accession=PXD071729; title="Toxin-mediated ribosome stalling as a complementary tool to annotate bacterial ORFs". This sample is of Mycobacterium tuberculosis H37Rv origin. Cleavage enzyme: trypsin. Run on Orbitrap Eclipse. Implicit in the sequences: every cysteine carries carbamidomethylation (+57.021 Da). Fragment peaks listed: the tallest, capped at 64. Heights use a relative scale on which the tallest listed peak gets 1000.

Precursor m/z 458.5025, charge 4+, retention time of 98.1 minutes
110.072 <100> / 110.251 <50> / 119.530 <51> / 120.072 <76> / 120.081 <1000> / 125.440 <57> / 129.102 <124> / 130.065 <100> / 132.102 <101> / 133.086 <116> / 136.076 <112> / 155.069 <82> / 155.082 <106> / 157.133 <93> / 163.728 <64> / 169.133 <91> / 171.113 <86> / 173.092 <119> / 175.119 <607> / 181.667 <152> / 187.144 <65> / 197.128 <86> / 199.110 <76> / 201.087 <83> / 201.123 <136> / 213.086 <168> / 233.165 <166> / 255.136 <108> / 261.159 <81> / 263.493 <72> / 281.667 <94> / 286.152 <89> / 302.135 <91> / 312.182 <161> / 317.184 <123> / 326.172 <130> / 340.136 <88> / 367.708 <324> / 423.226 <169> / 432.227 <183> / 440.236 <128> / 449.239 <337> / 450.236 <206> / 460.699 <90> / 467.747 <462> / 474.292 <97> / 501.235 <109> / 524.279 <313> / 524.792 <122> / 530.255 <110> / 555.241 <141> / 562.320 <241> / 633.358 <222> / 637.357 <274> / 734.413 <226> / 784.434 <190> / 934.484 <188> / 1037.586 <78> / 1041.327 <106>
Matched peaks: 175.119 is y1, 312.182 is y2, 449.239 is y3, 562.320 is y4, 281.667 is y4++, 633.358 is y5, 317.184 is y5++, 734.413 is y6, 367.708 is y6++, 432.227 is y7++, 934.484 is y8, 467.747 is y8++, 199.110 is b2, 524.279 is b5, 637.357 is b6, 784.434 is b7, 423.226 is y7-H2O++, 171.113 is a2, 155.082 is int(TA-H2O), 173.092 is int(TA), 201.087 is int(AE), 213.086 is int(PD), 233.165 is int(LF-CO), 261.159 is int(LF), 302.135 is int(AET), 326.172 is int(LPD), 110.072 is imm(H), 120.081 is imm(F)
Call: TPLPDLFIAETALHHR
Probability correct: 99%
Not ruled out: none in contention
PTMs: none | Molecular formula: C84H131N23O23 | Explained intensity: 67% | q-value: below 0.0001 | Species: Mycobacterium tuberculosis | Precursor neutral mass: 1829.981 Da | Residues whose order the peaks leave open: T1-P2, L3-D5